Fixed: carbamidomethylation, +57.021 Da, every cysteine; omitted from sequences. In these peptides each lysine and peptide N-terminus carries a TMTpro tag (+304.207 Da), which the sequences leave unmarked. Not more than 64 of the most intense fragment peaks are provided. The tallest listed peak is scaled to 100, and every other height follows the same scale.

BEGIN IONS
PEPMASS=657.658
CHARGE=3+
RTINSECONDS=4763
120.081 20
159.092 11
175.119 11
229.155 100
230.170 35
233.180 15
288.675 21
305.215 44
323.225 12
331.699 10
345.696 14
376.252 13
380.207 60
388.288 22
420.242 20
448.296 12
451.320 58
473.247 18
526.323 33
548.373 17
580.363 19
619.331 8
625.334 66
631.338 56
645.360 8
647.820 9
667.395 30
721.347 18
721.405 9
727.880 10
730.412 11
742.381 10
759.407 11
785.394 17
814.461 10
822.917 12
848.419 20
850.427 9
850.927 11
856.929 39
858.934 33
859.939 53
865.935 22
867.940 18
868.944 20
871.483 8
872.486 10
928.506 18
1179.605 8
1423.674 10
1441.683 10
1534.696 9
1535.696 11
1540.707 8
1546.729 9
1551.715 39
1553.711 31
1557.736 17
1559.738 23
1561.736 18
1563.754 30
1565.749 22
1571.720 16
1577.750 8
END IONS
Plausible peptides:
1. DRNS(+79.97)WGGFSEK [99%]
Modified residues: phosphorylation on S4; Chemical formula: C71[13C]14H130N19[15N]4O28P; Monoisotopic mass: 1969.9544 Da; Intensity explained: 31%; Bond coverage: 9 of 10; Observed mass: 1969.952 Da; Order not shown by the fragments: S4-W5
Annotated peaks: 120.08: Imm-F; 159.09: Imm-W; 288.68: b2²⁺; 305.22: whole tag; 345.70: b3²⁺; 380.21: b4-H3PO4²⁺; 420.24: b1; 451.32: y1; 473.25: b5-H3PO4²⁺; 580.36: y2; 667.40: y3; 759.41: b4-H3PO4; 814.46: y4; 871.48: y5; 928.51: y6; 1534.70: y10-NH3; 1535.70: y10-NH3 iso1; 1551.72: y10

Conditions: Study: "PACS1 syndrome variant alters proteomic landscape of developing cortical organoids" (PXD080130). Material from Homo sapiens was analysed. Conditions of this sample: material: cortical organoids. The digesting enzyme was trypsin. Spectra were recorded on Orbitrap Fusion Lumos using HCD fragmentation.